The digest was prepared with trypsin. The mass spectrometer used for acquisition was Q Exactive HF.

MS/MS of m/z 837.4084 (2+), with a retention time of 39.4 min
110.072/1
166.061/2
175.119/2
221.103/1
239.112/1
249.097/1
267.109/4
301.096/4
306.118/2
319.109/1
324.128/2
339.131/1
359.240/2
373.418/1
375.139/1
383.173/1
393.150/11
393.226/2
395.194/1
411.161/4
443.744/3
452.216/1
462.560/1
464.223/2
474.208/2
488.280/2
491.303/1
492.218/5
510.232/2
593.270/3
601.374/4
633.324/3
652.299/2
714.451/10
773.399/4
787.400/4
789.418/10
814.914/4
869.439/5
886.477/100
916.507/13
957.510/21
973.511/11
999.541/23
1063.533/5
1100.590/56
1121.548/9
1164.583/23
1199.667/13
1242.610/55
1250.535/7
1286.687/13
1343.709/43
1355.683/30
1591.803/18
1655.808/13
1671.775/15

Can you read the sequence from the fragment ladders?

The neutral mass is 1672.802 Da for the 2+ precursor at m/z 837.4084.

y series, C-terminal residue first, counted from water plus a proton (19.018):
y1 175.119: +156.101 = R
y3 359.240: +184.121 = possibly A + L/I (order not shown)
y4 488.280: +129.040 = E
y5 601.374: +113.094 = L/I
y6 714.451: +113.077 = L/I
y8 916.507: +202.056 = possibly D + S (order not shown)
y9 1063.533: +147.026 = M(+15.99)
y10 1164.583: +101.050 = T
Beyond the last y ion, up to the whole peptide (MH+): 509.23 = a gap of unknown composition

Reading from the N-terminal end, the b series starts at a proton (1.007):
b1 166.061: +165.054 = H with the terminal +27.99
b2 267.109: +101.048 = T
b3 324.128: +57.019 = G
b4 411.161: +87.033 = S
b5 510.232: +99.071 = V

Sequence with mass gaps: [Formyl]-HTGSVTM[Oxidation][202.056 Da]LLE[184.121 Da]R. Read L as L or I.

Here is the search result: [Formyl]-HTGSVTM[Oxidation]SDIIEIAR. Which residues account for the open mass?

202.056 Da is SD, whose residues add up to 202.059.
184.121 Da is IA, whose residues add up to 184.121.
The peptide's calculated mass is 1672.809 Da.

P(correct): 90%
Marked peaks: [(1100.590, "y10-CH4SO"), (1343.709, "y13-CH4SO"), (1164.583, "y10"), (999.541, "y9-CH4SO"), (1286.687, "y12-CH4SO"), (1199.667, "y11-CH4SO"), (916.507, "y8"), (393.150, "b4-H2O"), (714.451, "y6"), (1063.533, "y9"), (492.218, "b5-H2O"), (411.161, "b4"), (601.374, "y5"), (267.109, "b2"), (593.270, "b6-H2O"), (488.280, "y4"), (175.119, "y1"), (166.061, "b1"), (510.232, "b5"), (306.118, "b3-H2O"), (359.240, "y3"), (324.128, "b3"), (239.112, "a2"), (249.097, "b2-H2O"), (110.072, "immonium H")]